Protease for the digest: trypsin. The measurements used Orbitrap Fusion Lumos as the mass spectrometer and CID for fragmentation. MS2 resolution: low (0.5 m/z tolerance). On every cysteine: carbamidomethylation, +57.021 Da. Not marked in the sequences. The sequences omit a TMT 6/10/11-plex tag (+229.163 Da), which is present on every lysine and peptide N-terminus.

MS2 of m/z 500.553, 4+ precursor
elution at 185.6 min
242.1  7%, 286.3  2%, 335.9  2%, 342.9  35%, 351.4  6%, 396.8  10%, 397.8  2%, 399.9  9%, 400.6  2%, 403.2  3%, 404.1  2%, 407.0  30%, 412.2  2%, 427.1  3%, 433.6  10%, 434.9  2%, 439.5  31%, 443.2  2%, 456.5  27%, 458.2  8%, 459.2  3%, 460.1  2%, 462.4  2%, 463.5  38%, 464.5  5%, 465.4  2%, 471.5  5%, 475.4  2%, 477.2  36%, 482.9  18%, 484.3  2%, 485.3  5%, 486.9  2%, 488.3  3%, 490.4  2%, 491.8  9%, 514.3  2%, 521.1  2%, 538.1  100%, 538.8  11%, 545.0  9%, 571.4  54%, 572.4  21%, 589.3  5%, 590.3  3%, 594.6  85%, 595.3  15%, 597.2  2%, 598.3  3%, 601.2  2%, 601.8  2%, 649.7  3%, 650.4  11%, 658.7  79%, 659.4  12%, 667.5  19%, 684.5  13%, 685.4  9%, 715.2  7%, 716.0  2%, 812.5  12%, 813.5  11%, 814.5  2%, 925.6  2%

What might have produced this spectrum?
DLLLQLYLQRPELR (confidence 99%)

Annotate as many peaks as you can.
342.9  b4++
396.8  y9+++
399.9  y6++
407.0  b5++
439.5  y10+++
456.5  y7++
458.2  b2+
459.2  b2+ 13C
463.5  b6++
477.2  y11+++
538.1  y8++
545.0  b7++
571.4  b3+
572.4  b3+ 13C
594.6  y9++
658.7  y10++
684.5  b4+
715.2  y11++
812.5  b5+
925.6  b6+

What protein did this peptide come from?
Integrator complex subunit 1 (INTS1, Q8N201), residues 1801 to 1814.

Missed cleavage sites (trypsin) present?
Missed cleavages: none.